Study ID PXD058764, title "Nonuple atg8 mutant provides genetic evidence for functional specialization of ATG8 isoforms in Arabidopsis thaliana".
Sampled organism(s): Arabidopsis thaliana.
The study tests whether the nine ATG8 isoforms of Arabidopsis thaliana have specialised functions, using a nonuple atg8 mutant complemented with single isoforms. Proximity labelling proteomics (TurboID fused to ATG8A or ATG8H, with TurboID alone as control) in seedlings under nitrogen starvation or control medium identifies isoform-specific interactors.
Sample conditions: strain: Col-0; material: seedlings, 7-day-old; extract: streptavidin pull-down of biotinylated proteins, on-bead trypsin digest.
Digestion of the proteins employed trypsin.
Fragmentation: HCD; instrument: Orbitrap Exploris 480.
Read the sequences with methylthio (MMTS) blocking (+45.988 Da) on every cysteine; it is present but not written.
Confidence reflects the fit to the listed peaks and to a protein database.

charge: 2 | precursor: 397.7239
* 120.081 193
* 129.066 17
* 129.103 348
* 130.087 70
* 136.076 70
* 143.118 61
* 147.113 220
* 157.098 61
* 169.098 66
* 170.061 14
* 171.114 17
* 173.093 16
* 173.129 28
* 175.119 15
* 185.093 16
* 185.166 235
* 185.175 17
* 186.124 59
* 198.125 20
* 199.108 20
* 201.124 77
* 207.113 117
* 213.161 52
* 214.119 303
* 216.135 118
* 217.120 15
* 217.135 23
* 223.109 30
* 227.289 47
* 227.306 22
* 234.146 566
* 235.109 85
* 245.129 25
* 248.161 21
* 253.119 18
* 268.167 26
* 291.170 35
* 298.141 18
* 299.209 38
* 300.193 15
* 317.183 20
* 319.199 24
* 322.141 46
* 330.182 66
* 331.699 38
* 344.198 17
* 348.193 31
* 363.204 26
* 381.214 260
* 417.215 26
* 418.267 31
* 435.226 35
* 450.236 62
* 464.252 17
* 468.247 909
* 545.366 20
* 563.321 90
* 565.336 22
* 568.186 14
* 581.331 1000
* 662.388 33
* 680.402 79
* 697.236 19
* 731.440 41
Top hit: GGVISFSK (confidence 99%)
Calculated mass: 793.4334 Da
Cleavages seen: 6 of 7
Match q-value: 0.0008
Neutral mass: 793.433 Da
Residues whose order the peaks leave open: none
Assignments:
| m/z | ion |
|---|---|
| 581.331 | y5 |
| 468.247 | y4 |
| 234.146 | y2 |
| 129.103 | y1-H2O |
| 214.119 | b3 |
| 381.214 | y3 |
| 185.166 | int. VI-CO |
| 147.113 | y1 |
| 120.081 | Imm-F |
| 216.135 | y2-H2O |
| 207.113 | int. SF-CO |
| 563.321 | y5-H2O |
| 235.109 | int. SF |
| 680.402 | y6 |
| 201.124 | int. IS |
| 130.087 | y1-NH3 |
| 330.182 | int. ISF-H2O |
| 450.236 | y4-H2O |
| 157.098 | int. GV |
| 186.124 | a3 |
| 213.161 | int. VI |
| 322.141 | int. SFS |
| 331.699 | y6-H2O++ |
| 435.226 | int. ISFS |
| 291.170 | y5++ |
| 662.388 | y6-H2O |
| 348.193 | int. ISF |
| 173.129 | int. IS-CO |
| 363.204 | y3-H2O |
| 217.120 | y2-NH3 |
| 300.193 | int. VIS |